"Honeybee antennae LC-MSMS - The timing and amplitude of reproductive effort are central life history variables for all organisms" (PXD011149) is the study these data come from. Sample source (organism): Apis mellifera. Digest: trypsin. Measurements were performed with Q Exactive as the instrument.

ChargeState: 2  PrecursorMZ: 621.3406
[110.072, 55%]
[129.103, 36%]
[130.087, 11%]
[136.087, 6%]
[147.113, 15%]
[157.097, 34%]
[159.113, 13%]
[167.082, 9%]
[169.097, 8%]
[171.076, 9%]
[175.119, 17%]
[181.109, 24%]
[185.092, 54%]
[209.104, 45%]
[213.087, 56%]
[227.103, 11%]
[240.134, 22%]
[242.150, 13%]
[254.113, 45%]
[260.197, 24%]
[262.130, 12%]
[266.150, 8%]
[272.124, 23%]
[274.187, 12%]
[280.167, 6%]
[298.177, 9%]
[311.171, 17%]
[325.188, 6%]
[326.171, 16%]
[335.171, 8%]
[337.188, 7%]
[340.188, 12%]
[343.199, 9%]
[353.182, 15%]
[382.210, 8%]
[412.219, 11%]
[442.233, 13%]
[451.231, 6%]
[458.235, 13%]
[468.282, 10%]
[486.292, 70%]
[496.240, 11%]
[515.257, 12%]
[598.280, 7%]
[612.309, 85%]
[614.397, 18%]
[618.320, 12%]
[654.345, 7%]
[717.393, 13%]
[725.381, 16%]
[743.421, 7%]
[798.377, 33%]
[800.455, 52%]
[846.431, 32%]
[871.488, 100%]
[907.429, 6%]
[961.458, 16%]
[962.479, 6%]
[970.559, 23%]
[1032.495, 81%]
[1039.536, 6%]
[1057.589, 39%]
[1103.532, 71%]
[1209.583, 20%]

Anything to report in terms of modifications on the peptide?
None.

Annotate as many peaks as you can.
m/z 147.11: y1
m/z 260.20: y2
m/z 486.29: y4
m/z 800.46: y7
m/z 871.49: y8
m/z 970.56: y9
m/z 1057.59: y10
m/z 185.09: b2
m/z 272.12: b3
m/z 442.23: b5
m/z 129.10: y1-H2O
m/z 130.09: y1-NH3
m/z 468.28: y4-H2O
m/z 167.08: b2-H2O
m/z 254.11: b3-H2O
m/z 353.18: b4-H2O
m/z 157.10: a2
m/z 340.19: internal PEL
m/z 412.22: internal GEKP

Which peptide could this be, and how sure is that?
SPSVAGEKPELK 0.99
Probable co-eluting peptide: HAADEVSQEVR/2 at m/z 620.80, with y1 175.12, b2 209.10, y2 274.19, y5 618.32, y6 717.39, y7 846.43, y8 961.46, y9 1032.50, y10 1103.53